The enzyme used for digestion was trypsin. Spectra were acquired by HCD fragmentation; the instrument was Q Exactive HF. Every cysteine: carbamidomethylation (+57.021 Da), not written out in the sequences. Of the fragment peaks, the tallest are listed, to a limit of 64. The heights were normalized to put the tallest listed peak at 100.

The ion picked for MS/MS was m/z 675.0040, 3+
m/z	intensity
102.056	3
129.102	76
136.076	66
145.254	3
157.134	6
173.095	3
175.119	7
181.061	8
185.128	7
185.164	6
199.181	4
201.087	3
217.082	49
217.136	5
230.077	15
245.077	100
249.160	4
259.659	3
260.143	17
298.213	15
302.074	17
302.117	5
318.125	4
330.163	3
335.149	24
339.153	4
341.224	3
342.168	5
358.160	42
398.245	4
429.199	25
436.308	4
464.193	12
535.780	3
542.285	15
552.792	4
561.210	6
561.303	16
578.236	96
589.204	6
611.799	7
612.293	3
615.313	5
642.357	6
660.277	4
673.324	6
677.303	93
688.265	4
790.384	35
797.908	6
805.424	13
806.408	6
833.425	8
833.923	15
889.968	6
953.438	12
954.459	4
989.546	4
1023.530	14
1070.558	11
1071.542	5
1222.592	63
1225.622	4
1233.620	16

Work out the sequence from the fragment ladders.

Precursor m/z 675.0040 at 3+ works out to 2021.990 Da neutral mass.

y-ion ladder, read starting at the C-terminus, from H2O plus a proton (19.018):
y1 175.119: +156.101 = R
y2 335.149: +160.030 = C(+57.02)
y3 464.193: +129.044 = E
y4 578.236: +114.043 = N
y5 677.303: +99.067 = V
y6 790.384: +113.081 = L/I
y? 1222.592: +432.208 = a gap of unknown composition
Remainder from the last y ion to MH+: 800.41 = a gap of unknown composition

b series, read from the N-terminus, beginning at a proton (1.007):
b2 245.077: +244.070 = maybe D + E, or M(+15.99) + P; order not shown
b3 358.160: +113.083 = L/I
b4 429.199: +71.039 = A
b5 542.285: +113.086 = L/I
b6 673.324: +131.039 = M
b? 1070.558: +397.234 = a gap of unknown composition
b? 1233.620: +163.062 = Y

The complement of y 1222.592 lies 128.09 from b 673.324: K
The complement of y 1222.592 lies 269.15 from b 1070.558: a gap of unknown composition

Putting the steps together: {244.070}LALMK{269.15}YLVNECR. This is not a full sequence. L is written for L/I.

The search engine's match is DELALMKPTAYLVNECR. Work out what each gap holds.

DE weighs 244.070, for the gap of 244.070.
PTA weighs 269.138, for the gap of 269.15.
Calculated mass 2021.991 Da; observed 2021.990 Da.

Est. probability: 99%
Peak annotations:
175.119,y1+
335.149,y2+
464.193,y3+
578.236,y4+
677.303,y5+
339.153,y5++
790.384,y6+
1222.592,y10+
611.799,y10++
797.908,y13++
833.425,y14++
889.968,y15++
245.077,b2+
358.160,b3+
429.199,b4+
542.285,b5+
673.324,b6+
1070.558,b10+
535.780,b10++
1233.620,b11+
318.125,y2-NH3+
561.210,y4-NH3+
660.277,y5-NH3+
217.082,a2+
330.163,a3+
157.134,int LA-CO
185.128,int LA
260.143,int MK
298.213,int LAL
102.056,immonium E
136.076,immonium Y
833.923,y14++ isotope